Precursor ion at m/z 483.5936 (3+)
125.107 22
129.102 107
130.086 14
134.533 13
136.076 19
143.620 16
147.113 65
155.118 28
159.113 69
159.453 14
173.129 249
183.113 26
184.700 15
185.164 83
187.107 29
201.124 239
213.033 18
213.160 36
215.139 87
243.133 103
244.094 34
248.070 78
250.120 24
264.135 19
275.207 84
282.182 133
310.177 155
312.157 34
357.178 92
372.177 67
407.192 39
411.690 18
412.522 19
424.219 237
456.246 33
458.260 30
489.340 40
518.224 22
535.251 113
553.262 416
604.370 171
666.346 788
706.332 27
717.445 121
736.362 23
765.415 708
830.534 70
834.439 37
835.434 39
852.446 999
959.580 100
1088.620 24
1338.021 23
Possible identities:
#1 SC(+57.02)LEELLDTIKK (confidence 90%)
Modified residues: carbamidomethylation on C2
Molecular formula: C62H109N15O22S
Monoisotopic mass: 1447.7592 Da
Error: -0.2 ppm
Cleavages seen: 9 of 11
From protein: Uncharacterized protein LOC113500911 (LOC113500911, A0A7E5WAG9)
Location: 674-685
Protein's organism: Trichoplusia ni
Observed mass: 1447.759 Da
Peak labels: {"y1 +K": 147.113, "y2 +K": 275.207, "y4 +TI": 489.340, "y5 +D": 604.370, "y6 +L": 717.445, "y7 +L": 830.534, "y8 +E": 959.580, "y9 +E": 1088.620, "b2 +SC(+57.02)": 248.070, "y1-H2O": 129.102, "y1-NH3": 130.086}

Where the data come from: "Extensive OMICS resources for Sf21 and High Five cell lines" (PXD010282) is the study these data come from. The study's record names Spodoptera frugiperda and Trichoplusia ni. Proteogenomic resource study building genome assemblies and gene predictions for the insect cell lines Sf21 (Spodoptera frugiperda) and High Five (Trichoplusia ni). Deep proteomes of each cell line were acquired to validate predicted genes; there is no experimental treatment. The sample: strain: High Five; material: cells; extract: tryptic peptides, high pH reversed-phase prefractionated; method: MaxQuant Andromeda peak list, HCD FTMS. The proteins underwent trypsin digestion. Processing: isotope clusters collapsed and converted to charge 1; other peaks left as measured.